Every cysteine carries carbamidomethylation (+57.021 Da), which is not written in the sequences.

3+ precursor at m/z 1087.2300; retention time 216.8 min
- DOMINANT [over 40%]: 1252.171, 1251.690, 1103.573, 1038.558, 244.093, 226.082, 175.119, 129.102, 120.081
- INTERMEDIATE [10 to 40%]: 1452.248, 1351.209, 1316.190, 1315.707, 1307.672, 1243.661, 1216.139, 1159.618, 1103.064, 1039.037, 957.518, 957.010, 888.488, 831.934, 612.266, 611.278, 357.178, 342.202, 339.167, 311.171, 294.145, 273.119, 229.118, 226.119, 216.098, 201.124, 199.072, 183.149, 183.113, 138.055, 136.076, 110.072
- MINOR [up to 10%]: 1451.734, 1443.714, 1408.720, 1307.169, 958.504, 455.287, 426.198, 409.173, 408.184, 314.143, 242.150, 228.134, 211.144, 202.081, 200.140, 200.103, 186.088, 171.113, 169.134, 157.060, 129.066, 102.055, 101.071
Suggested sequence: ENISNAQALLEYHLSYLQEVEQLRLER at M+1
Match confidence: uncertain, 60%
Close rivals: ENISNAQ(deam)ALLEYHLSYLQEVEQLRLER - outside chance, 20%; ENISN(deam)AQALLEYHLSYLQEVEQLRLER - outside chance, 10%
Measured neutral mass: 3258.668 Da (M+1 peak)
Peak annotations (best match): 175.119 is y1; 831.934 is y13 2+; 888.488 is y14 2+; 957.010 is y15 2+; 1038.558 is y16 2+; 1103.064 is y17 2+; 1159.618 is y18 2+; 1216.139 is y19 2+; 1251.690 is y20 2+; 1315.707 is y21 2+; 1351.209 is y22 2+; 1451.734 is y24 2+; 244.093 is b2; 357.178 is b3; 1307.169 is y21-NH3 2+; 226.082 is b2-H2O; 339.167 is b3-H2O; 426.198 is b4-H2O; 611.278 is b6-H2O; 612.266 is b6-NH3; 102.055 is a1; 216.098 is a2; 183.113 is int(IS-H2O); 186.088 is int(NA); 200.103 is int(AQ); 200.140 is int(NI-CO); 201.124 is int(IS); 202.081 is int(SN); 228.134 is int(NI); 229.118 is int(EV); 242.150 is int(LQ); 273.119 is int(SNA); 101.071 is imm Q; 110.072 is imm H; 136.076 is imm Y; 957.518 is y15 2+ iso1; 1103.573 is y17 2+ iso1; 1307.672 is y21-NH3 2+ iso1; 1452.248 is y24 2+ iso1

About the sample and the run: Organism(s): Homo sapiens. The enzyme used for digestion was trypsin. The method of fragmentation was HCD.